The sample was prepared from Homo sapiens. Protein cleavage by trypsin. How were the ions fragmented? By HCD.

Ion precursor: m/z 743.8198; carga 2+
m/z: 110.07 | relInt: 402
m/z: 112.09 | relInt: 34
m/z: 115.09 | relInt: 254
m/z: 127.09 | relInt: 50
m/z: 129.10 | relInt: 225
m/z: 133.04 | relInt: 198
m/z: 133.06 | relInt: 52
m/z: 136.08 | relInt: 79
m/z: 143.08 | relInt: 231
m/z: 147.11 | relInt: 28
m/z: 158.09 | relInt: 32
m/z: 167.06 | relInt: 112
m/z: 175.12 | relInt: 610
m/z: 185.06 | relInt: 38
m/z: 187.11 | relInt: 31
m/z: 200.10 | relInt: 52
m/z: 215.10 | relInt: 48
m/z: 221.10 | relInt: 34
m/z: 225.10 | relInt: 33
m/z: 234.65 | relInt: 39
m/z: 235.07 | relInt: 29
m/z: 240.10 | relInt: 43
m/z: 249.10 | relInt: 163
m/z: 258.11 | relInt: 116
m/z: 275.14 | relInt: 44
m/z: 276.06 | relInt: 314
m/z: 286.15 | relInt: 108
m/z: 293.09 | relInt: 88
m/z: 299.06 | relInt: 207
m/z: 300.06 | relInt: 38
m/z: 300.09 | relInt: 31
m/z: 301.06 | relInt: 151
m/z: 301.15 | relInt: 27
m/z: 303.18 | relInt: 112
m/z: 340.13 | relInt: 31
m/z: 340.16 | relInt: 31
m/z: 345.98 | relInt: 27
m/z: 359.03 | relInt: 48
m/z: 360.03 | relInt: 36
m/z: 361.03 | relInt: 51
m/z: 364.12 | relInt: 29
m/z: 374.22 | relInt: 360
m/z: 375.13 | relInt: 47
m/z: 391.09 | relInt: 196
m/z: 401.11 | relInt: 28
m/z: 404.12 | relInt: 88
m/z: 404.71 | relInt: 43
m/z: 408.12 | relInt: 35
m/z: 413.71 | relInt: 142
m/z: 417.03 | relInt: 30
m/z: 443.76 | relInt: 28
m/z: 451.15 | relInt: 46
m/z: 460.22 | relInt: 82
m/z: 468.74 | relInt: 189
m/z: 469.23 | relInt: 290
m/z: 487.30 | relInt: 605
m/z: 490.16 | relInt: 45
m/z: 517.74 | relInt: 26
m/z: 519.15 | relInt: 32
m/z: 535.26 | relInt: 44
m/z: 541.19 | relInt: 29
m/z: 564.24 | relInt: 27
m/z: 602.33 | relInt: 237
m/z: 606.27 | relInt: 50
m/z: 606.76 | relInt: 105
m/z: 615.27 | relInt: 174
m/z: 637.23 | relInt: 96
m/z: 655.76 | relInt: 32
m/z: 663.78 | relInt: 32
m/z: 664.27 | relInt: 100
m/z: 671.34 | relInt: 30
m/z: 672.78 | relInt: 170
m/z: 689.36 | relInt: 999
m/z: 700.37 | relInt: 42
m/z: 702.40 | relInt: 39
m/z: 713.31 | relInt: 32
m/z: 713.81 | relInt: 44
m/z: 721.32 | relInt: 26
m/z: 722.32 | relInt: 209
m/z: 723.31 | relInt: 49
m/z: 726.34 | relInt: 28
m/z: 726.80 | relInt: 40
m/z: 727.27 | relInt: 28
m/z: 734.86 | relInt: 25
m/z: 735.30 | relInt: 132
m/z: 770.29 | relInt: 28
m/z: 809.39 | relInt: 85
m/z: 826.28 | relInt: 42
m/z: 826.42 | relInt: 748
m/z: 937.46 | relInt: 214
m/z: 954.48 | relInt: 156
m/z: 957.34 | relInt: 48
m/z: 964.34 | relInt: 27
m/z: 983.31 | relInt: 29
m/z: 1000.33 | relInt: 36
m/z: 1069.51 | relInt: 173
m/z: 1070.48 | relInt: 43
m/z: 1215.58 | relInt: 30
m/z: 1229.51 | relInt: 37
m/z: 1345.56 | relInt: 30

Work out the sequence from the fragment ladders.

Given a precursor m/z of 743.8198 and a charge of 2+, the neutral mass equals 1485.625 Da.

The y ions, taken from the C-terminus, build up from water plus a proton (19.018):
y1 175.12: +156.10 = R
y2 303.18: +128.06 = Q
y3 374.22: +71.04 = A
y4 487.30: +113.08 = L/I
y5 602.33: +115.03 = D
y6 689.36: +87.03 = S
y7 826.42: +137.06 = H
y8 954.48: +128.06 = Q
y9 1069.51: +115.03 = D
From: last y ion; to: whole peptide (MH+); difference: 417.12 = an unread stretch

The b-ion series, read from the N-terminus, with a start of 1.007 (one proton):
b? 143.08: +142.07 = a mass that would fit A + A
b? 258.11: +115.03 = D
b? 1000.33: +742.22 = an unread stretch

Between the cleavages of b 258.11 and y 1069.51, by the precursor mass: 160.02 = C(+57.02)

Together the steps give <gap 142.07>DC(+57.02)DQHSDLAQR, with each open stretch written as its mass. Leu and Ile weigh the same, so both are written L.

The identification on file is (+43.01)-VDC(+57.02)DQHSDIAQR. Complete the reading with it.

142.07 = (+43.01)-V (calculated 142.074)
Calculated mass 1485.627 Da; observed 1485.625 Da.

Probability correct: 0.99
Annotation: immonium H = 110.07, immonium R-NH3 = 112.09, a1 = 115.09, immonium C(cam) = 133.04, b1 = 143.08, y1-NH3 = 158.09, y1 = 175.12, AQ internal = 200.10, HS internal = 225.10, b2-H2O = 240.10, b2 = 258.11, DC(+57.02) internal = 276.06, y2-NH3 = 286.15, y2 = 303.18, HSD internal = 340.13, y3 = 374.22, DC(+57.02)D internal = 391.09, C(+57.02)DQ internal = 404.12, y7-H2O²⁺ = 404.71, y7²⁺ = 413.71, y8-H2O²⁺ = 468.74, y8-NH3²⁺ = 469.23, y4 = 487.30, DC(+57.02)DQ internal = 519.15, y9²⁺ = 535.26, C(+57.02)DQH internal = 541.19, y5 = 602.33, y10-H2O²⁺ = 606.27, y10-NH3²⁺ = 606.76, y10²⁺ = 615.27, y11-H2O²⁺ = 663.78, y11-NH3²⁺ = 664.27, y11²⁺ = 672.78, y6 = 689.36, precursor-NH3²⁺ = 735.30, y7-NH3 = 809.39, y7 = 826.42, y8-NH3 = 937.46, y8 = 954.48, b8-NH3 = 983.31, b8 = 1000.33, y9 = 1069.51